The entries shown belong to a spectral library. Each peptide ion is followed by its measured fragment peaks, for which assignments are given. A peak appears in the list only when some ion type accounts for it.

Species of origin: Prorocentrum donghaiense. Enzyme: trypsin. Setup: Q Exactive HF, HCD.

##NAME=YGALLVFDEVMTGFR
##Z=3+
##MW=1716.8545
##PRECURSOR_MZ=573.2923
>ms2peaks
102.055: 15 <imm. E>;
104.053: 26 <imm. M>;
112.087: 1 <imm. R-NH3>;
120.081: 100 <imm. F>;
136.075: 23 <imm. Y>;
157.134: 3 <int AL-CO>;
158.092: 9 <y1-NH3>;
159.076: 1 <int TG>;
175.119: 23 <y1>;
177.102: 5 <int GF-CO>;
185.128: 4 <int AL>;
185.165: 6 <int LV-CO>;
193.098: 2 <a2>;
199.180: 6 <int LL-CO>;
201.123: 4 <int EV-CO>;
203.120: 5 <int VM-CO>;
205.098: 7 <int GF>;
213.160: 7 <int LV>;
219.149: 6 <int VF-CO>;
221.092: 24 <b2>;
227.175: 9 <int LL>;
229.118: 3 <int EV>;
231.117: 1 <int VM>;
233.095: 5 <int MT>;
235.108: 9 <int FD-CO>;
242.149: 17 <int GAL>;
245.076: 20 <int DE>;
247.144: 3 <int VF>;
263.102: 26 <int FD>;
292.128: 34 <b3>;
298.212: 3 <int ALL>;
305.160: 5 <y2-NH3>;
322.187: 6 <y2>;
344.145: 3 <int DEV>;
355.234: 14 <int GALL>;
374.133: 1 <int FDE-H2O>;
377.218: 13 <a4>;
379.208: 38 <y3>;
392.145: 12 <int FDE>;
405.212: 22 <b4>;
462.244: 3 <y4-H2O>;
463.227: 9 <y4-NH3>;
475.255: 3 <int LVFD>;
480.256: 69 <y4>;
490.303: 14 <a5>;
491.215: 5 <int VFDE>;
518.296: 18 <b5>;
589.370: 5 <a6>;
593.284: 8 <y5-H2O>;
611.295: 94 <y5>;
617.364: 10 <b6>;
692.359: 2 <y6-H2O>;
710.364: 30 <y6>;
764.436: 1 <b7>;
821.392: 6 <y7-H2O>;
839.403: 14 <y7>;
879.456: 3 <b8>;
936.419: 3 <y8-H2O>;
954.432: 16 <y8>;
1008.498: 3 <b9>;
1083.488: 3 <y9-H2O>;
1101.494: 7 <y9>
END
Confidence in the match: 99%